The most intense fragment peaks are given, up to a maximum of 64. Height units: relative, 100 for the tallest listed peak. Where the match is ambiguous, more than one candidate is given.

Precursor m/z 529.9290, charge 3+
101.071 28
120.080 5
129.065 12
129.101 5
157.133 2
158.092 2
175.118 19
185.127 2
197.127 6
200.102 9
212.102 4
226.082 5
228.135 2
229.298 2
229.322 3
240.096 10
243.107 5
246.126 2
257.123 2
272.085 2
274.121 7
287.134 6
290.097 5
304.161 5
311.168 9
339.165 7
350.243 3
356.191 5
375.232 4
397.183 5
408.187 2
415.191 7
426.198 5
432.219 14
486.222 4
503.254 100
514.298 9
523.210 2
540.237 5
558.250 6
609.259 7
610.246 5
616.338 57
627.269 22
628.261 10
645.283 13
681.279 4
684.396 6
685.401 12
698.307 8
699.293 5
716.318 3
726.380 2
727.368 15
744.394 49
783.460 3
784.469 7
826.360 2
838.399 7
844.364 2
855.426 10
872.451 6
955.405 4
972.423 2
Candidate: QNLSDSAQQIAQER 0.99
PTMs: none
Calculated monoisotopic mass: 1586.7649 Da
Source protein: Putative transport protein VC_1145 (VC_1145, Q9KSW1)
Residues: 190-203
Observed mass: 1586.765 Da
Fragment ions:
mz,ion
101.071,a1
157.133,internal IA-CO
158.092,y1-NH3
175.118,y1
185.127,internal IA
200.102,internal AQ
226.082,b2-NH3
228.135,internal NL
243.107,b2
257.123,internal QQ
272.085,internal SDS-H2O
287.134,y2-NH3
290.097,internal SDS
304.161,y2
339.165,b3-NH3
356.191,b3
415.191,y3-NH3
426.198,b4-NH3
432.219,y3
486.222,y4-NH3
503.254,y4
540.237,b5-H2O
558.250,b5
616.338,y5
627.269,b6-H2O
628.261,b6-NH3
645.283,b6
698.307,b7-H2O
699.293,b7-NH3
716.318,b7
726.380,y6-H2O
727.368,y6-NH3
744.394,y6
826.360,b8-H2O
844.364,b8
855.426,y7-NH3
872.451,y7
955.405,b9-NH3
972.423,b9

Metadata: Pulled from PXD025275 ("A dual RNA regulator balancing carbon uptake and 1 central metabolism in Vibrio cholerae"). The material is from Vibrio cholerae O1 biovar El Tor str. N16961. Co-immunoprecipitation proteomics to identify proteins binding the small protein VcdP in Vibrio cholerae. Wild-type cells carrying an empty vector control or a SPA-tagged VcdP over-expression plasmid were pulled down with anti-FLAG antibody, in three replicates each. Anti-FLAG co-immunoprecipitation from mid-log LB cultures; SP3 cleanup, reduction, alkylation, trypsin digestion; nanoLC on Acclaim PepMap C18 (50 cm) coupled to Q Exactive Plus; Proteome Discoverer SequestHT search. Sample conditions: material: cell lysate immunoprecipitate; genotype: wild type with SPA-tagged vcdP over-expression plasmid; treatment: anti-FLAG pull-down; medium: LB; time: mid-log phase. Enzyme used for proteolysis: trypsin. For these measurements the instrument was Q Exactive Plus and fragmentation was done by HCD.